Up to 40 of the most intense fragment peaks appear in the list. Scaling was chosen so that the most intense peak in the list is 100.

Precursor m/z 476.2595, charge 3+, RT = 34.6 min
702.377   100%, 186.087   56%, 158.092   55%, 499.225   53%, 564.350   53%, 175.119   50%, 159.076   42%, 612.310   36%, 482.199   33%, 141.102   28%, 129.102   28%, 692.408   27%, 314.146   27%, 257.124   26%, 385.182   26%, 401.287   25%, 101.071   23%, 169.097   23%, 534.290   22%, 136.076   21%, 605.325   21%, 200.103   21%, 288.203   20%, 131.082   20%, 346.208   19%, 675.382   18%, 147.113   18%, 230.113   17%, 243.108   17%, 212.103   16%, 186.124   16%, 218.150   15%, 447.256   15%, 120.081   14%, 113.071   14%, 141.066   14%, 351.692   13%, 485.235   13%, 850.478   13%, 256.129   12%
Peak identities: 147.113 [y1] | 218.150 [y2] | 346.208 [y4] | 447.256 [y5] | 534.290 [y6] | 605.325 [y7] | 702.377 [y8] | 351.692 [y8++] | 186.087 [b2] | 257.124 [b3] | 385.182 [b4] | 499.225 [b5] | 612.310 [b6] | 129.102 [y1-H2O] | 482.199 [b5-NH3] | 158.092 [a2] | 131.082 [internal AS-CO] | 141.066 [internal AS-H2O] | 141.102 [internal PA-CO] | 159.076 [internal AS] | 169.097 [internal PA] | 200.103 [internal AQ] | 212.103 [internal TGA-H2O] | 230.113 [internal TGA] | 243.108 [internal QN] | 256.129 [internal PAS] | 314.146 [internal AQN] | 485.235 [internal PASTGA] | 101.071 [Q immonium]
Likeliest peptide: [Carbamidomethyl]-GAAQNIIPASTGAAK (prob. 75%)
Neutral mass: 1425.757 Da

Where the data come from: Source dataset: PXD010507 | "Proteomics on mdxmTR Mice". Biological source: Mus musculus. Muscle homogenised in ammonium bicarbonate, desalted, RapiGest denaturation, TCEP reduction, iodoacetamide alkylation, overnight trypsin digestion; nano-LC (Ultimate 3000, 120 min) on Q Exactive, DDA top-10, HCD NCE 30. Recorded for this sample: strain: mdxmTR; material: skeletal muscle. Digest: trypsin. Data acquired on Q Exactive.